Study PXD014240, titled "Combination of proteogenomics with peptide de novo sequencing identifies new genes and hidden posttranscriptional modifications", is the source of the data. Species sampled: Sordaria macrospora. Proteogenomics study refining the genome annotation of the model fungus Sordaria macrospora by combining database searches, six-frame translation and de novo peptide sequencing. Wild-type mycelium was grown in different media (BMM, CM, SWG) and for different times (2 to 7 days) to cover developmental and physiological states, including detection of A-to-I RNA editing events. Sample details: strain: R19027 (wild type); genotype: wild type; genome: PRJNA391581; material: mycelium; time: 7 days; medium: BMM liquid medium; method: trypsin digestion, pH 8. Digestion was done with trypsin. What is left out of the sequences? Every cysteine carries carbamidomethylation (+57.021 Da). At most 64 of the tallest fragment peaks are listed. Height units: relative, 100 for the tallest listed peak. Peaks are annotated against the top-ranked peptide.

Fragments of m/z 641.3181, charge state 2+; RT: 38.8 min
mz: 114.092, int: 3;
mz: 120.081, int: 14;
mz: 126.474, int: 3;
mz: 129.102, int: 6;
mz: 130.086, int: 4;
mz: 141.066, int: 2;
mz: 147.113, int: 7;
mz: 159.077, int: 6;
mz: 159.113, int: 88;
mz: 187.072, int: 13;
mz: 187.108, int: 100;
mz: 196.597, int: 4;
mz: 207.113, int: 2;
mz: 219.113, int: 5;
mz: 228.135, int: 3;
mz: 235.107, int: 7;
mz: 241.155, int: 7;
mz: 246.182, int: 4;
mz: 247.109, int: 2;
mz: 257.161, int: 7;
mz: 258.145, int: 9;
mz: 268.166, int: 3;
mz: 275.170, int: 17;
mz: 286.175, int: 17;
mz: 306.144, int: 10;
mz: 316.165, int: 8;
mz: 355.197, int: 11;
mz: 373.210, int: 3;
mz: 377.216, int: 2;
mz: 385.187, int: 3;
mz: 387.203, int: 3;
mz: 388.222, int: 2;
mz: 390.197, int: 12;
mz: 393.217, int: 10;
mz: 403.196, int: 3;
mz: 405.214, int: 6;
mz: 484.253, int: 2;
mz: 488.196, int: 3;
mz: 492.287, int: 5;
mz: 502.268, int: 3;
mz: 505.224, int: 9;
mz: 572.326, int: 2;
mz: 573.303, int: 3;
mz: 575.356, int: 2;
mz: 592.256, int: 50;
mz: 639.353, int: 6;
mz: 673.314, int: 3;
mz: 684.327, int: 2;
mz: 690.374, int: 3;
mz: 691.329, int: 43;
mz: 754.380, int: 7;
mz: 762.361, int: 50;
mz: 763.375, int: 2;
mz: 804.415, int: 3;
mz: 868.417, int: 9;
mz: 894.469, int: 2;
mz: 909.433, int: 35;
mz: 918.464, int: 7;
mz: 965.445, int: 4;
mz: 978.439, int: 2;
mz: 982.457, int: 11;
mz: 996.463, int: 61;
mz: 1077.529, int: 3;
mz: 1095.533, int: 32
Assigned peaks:
ion	m/z
y1	147.11
y2	275.17
y3	390.20
y4	505.22
y5	592.26
y6	691.33
y7	762.36
y8	909.43
y9	996.46
y10	1095.53
b2	187.11
b3	286.18
b4	373.21
b7	690.37
y1-H2O	129.10
y1-NH3	130.09
y2-H2O	257.16
y2-NH3	258.15
y4-NH3	488.20
y6-H2O	673.31
y10-H2O	1077.53
b3-H2O	268.17
b4-H2O	355.20
b5-H2O	502.27
b6-H2O	573.30
a2	159.11
int. SF-CO	207.11
int. FA	219.11
int. SF	235.11
int. SFA	306.14
int. VSFA	405.21
F immonium	120.08
Candidate: SVVSFAVSDDQK
P(correct): 0.99
Modifications: none | Elemental formula: C55H88N14O21 | Calculated monoisotopic mass: 1280.6248 Da | Precursor error: -2.5 ppm | Matched intensity: 81% | Cleavages seen: 10 of 11 | From protein: Uncharacterized protein (SMACR_08204, A0A8S8ZES2) | Position in protein: 543-554 | Taxon: Sordaria macrospora | Measured neutral mass: 1280.622 Da | Stretches of unproven order: S1-V2